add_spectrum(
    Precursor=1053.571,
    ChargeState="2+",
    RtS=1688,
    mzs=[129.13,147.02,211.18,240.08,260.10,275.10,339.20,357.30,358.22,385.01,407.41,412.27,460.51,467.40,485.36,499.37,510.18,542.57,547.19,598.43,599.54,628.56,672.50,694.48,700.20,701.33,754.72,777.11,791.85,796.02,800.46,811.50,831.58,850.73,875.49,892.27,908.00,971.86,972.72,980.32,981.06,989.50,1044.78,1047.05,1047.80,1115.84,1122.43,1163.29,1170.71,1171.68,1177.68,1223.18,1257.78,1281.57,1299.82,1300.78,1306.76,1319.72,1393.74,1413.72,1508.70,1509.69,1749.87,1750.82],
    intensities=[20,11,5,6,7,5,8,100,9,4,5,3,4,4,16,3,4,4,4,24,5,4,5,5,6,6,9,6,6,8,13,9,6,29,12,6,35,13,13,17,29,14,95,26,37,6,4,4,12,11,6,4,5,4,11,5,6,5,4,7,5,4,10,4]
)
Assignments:
147.02	y1 +K
260.10	y2 +L
357.30	y3 +P
485.36	y4 +K
598.43	y5 +I
800.46	y7 +SD
1170.71	y10 +LKE
1299.82	y11 +E
850.73	y15++
908.00	y16++ +D
694.48	b6
1177.68	b10
1306.76	b11 +E
1393.74	b12 +S
1508.70	b13 +D
811.50	b14++ +I
1749.87	b15 +K
875.49	b15++
129.13	y1-H2O
339.20	y3-H2O
467.40	y4-H2O
275.10	b2-NH3
547.19	b5-H2O
1044.78	precursor-H2O++
358.22	y3 isotope
599.54	y5 isotope
1300.78	y11 isotope
1509.69	b13 isotope
1750.82	b15 isotope
Suggested sequence: YKDGTELELKESDIKPLK (confident)
Modified residues: none | Share of listed intensity explained: 62% | Bonds covered: 13 of 17 | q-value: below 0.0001 | From protein: Delta(14)-sterol reductase LBR (Lbr, Q3U9G9) | Protein positions: 41-58 | Precursor neutral mass: 2105.127 Da

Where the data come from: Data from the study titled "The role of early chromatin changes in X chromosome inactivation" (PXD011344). The sample analysed here came from Mus musculus. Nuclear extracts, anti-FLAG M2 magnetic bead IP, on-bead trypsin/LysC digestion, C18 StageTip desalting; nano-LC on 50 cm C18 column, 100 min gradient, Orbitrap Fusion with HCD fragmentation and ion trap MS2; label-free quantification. Sample conditions: strain: TX1072 female embryonic stem cell line or derived clone; material: embryonic stem cell nuclear extract; extract: anti-FLAG immunoprecipitation, on-bead digest. Proteolysis was carried out with trypsin. The peptide ions were fragmented by HCD; the mass spectrometer was Orbitrap Fusion. Fragments were measured at unit resolution, so match them within 0.5 m/z.